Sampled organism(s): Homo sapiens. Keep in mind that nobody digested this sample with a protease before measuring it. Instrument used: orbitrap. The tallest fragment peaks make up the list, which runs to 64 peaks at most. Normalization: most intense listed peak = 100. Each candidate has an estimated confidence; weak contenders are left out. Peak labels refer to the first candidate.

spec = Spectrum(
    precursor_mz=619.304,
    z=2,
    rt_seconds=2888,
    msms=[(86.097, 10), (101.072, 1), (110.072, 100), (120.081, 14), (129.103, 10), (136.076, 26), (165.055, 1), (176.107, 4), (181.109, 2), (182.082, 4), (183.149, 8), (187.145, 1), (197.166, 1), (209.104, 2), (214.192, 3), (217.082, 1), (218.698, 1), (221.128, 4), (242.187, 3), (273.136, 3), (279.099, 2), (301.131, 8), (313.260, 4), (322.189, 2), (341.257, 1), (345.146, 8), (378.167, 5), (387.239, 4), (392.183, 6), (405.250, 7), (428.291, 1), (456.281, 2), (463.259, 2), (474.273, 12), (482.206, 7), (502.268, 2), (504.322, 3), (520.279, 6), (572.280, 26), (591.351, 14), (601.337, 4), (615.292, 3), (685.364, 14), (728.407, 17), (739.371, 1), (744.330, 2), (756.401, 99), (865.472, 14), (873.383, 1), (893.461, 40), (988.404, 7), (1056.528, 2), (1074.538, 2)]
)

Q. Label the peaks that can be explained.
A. 86.097 -> imm. L/I; 110.072 -> imm. H; 136.076 -> imm. Y; 181.109 -> internal AH-CO; 182.082 -> y1; 209.104 -> internal AH; 273.136 -> internal HY-CO; 301.131 -> internal HY; 322.189 -> internal IAH; 345.146 -> y2; 482.206 -> y3; 572.280 -> b6; 685.364 -> b7; 728.407 -> a8; 739.371 -> b8-NH3; 756.401 -> b8; 865.472 -> a9; 893.461 -> b9; 1056.528 -> b10

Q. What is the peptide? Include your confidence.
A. RATAGDIAHYY
Match confidence: 0.99

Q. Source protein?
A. Oxidative stress-induced growth inhibitor 1 (OSGIN1, Q9UJX0), residues 169 to 179.

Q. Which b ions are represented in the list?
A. b6, b7, b8, b9 and b10.

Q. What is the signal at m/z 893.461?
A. Assignment for m/z 893.461: b9, i.e. the first 9 residues (RATAGDIAH), charge 1+.